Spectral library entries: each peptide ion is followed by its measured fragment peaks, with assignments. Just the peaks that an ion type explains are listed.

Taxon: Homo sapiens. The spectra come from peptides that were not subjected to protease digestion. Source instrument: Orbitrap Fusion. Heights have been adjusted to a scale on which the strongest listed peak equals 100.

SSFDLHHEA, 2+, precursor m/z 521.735
102.055;2 [imm(E)]
110.071;5 [imm(H)]
120.080;9 [imm(F)]
147.076;3 [a2]
175.071;2 [b2]
201.087;1 [y2-H2O]
356.156;4 [y3]
366.177;1 [DLH internal]
493.215;2 [y4]
606.299;2 [y5]
721.326;4 [y6]
868.394;8 [y7]
953.408;2 [b8]
955.425;2 [y8]
1042.457;100 [prec]
Confidence: high